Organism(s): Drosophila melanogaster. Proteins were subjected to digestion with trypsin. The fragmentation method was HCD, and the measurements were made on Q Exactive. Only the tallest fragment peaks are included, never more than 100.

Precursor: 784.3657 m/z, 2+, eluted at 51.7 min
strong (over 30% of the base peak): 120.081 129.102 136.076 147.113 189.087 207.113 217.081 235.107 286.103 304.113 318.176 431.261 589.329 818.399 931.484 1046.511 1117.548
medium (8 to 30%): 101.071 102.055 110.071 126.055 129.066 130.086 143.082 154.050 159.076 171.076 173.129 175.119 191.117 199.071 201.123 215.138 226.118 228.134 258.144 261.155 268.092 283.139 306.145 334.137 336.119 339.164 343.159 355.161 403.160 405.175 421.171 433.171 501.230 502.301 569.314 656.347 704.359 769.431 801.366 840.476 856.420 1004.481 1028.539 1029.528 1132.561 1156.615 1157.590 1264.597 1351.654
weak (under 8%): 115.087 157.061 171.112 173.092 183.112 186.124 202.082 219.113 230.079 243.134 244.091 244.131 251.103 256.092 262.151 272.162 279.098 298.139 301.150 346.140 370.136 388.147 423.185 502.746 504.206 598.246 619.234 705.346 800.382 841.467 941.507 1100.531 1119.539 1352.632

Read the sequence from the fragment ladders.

Precursor record: m/z 784.3657 | charge 2+ | neutral mass 1566.717 Da.

From the C-terminus, the y series, with water plus one proton (19.018) as its origin:
y1 147.113: +128.095 = K
y2 261.155: +114.042 = N
y3 318.176: +57.021 = G
y4 431.261: +113.085 = L/I
y5 502.301: +71.040 = A
y6 589.329: +87.028 = S
y7 704.359: +115.030 = possibly D
y8 818.399: +114.040 = N
y9 931.484: +113.085 = L/I
y10 1046.511: +115.027 = D
y11 1117.548: +71.037 = A
y13 1351.654: +234.106 = tentatively A + Y, or F + S, or H + P, order unknown
Delta (MH+ - last y): 216.07 = tentatively D + T, or E + S, order unknown

b ladder as read from the N-terminus, with a proton (1.007) as the base:
b2 217.081: +216.074 = tentatively C + L/I, or D + T, or E + S, order unknown
b3 304.113: +87.032 = S

Given the precursor mass, the b ion at 304.113 and the y ion at 1117.548 break bonds that are 147.07 apart: F

Together the steps give (216.074 Da)SFADLN(115.030 Da)SALGNK, with each open stretch written as its mass. Each L may be isoleucine.

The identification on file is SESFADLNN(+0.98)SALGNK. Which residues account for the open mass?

216.074: SE, 216.075 by calculation
115.030: N(+0.98), 115.027 by calculation
Peptide mass: 1566.716 Da (calculated).

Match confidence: 95%
Assigned peaks:
217.081	b2
286.103	b3-18
207.113	internal-SF-28
189.087	a2
120.081	imm. F
318.176	y3
129.102	y1-18
818.399	y8
1046.511	y10
304.113	b3
1117.548	y11
235.107	internal-SF
431.261	y4
931.484	y9
589.329	y6
147.113	y1
704.359	y7
502.301	y5
261.155	y2
421.171	internal-SFAD
334.137	internal-FAD
130.086	y1-17
433.171	b4-18
306.145	internal-SFA
1351.654	y13
102.055	imm. E
199.071	b2-18
159.076	internal-SA
191.117	internal-FA-28
801.366	y8-17
228.134	internal-LN
343.159	internal-DLN
202.082	internal-NN(+0.98)-28
301.150	y3-17
219.113	internal-FA
244.131	y2-17
230.079	internal-NN(+0.98)
171.112	internal-LG
619.234	b6-18
388.147	internal-NN(+0.98)SA
504.206	b5-18
800.382	y8-18
272.162	internal-SAL